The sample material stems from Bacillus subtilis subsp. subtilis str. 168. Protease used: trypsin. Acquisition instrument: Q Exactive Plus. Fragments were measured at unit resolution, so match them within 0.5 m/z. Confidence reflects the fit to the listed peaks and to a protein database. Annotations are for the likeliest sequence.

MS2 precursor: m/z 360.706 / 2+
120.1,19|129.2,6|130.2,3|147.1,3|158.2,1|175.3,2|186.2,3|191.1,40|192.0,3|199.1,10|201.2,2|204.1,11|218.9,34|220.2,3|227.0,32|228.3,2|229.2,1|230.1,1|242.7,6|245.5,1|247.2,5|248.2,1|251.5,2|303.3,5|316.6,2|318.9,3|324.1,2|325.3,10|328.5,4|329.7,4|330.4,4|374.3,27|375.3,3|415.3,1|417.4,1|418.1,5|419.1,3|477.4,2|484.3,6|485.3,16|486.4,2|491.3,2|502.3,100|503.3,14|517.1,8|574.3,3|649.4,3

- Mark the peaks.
  120.1 imm F, 147.1 y1, 186.2 y2-H2O, 191.1 a2, 201.2 b2-H2O, 204.1 y2, 218.9 b2, 303.3 y3, 325.3 y6²⁺, 374.3 y4, 375.3 y4+i, 418.1 b4, 485.3 y5-NH3, 486.4 y5-NH3+i, 502.3 y5, 503.3 y5+i, 517.1 b5, 574.3 b6, 649.4 y6

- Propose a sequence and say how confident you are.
  AFQAVGK
P(correct): 99%

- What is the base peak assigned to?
  The signal at m/z 502.3 corresponds to y5, namely the last 5 residues (QAVGK), charge 1+.